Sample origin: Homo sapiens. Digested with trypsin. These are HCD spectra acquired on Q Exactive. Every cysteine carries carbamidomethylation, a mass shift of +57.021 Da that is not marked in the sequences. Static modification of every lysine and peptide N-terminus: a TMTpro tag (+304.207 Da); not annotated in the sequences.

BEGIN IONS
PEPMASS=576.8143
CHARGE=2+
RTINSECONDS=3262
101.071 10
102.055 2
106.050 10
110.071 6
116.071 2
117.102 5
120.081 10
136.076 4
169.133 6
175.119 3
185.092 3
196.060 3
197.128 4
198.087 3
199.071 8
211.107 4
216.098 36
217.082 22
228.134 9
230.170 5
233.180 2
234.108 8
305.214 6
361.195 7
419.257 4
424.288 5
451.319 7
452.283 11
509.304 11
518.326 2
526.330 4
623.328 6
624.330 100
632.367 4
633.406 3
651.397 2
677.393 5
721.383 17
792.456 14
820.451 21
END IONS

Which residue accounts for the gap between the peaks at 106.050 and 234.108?
The step is 128.058; glutamine (Q) has residue mass 128.059 and matches it.

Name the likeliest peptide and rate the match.
FGDPVVQS
Est. probability: 99%
Other contenders: none in contention

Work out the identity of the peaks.
106.050 y1, 234.108 y2, 452.283 b1, 509.304 b2, 624.330 b3, 721.383 b4, 820.451 b5, 216.098 y2-H2O, 217.082 y2-NH3, 424.288 a1, 792.456 a5, 169.133 int PV-CO, 197.128 int PV, 228.134 int VQ, 101.071 immonium Q, 120.081 immonium F, 305.214 whole tag

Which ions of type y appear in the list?
y1 and y2.

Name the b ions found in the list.
b1, b2, b3, b4 and b5.

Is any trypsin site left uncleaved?
It has none.

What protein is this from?
Heat shock 70 kDa protein 1A (HSPA1A, P0DMV8), residues 78 to 85.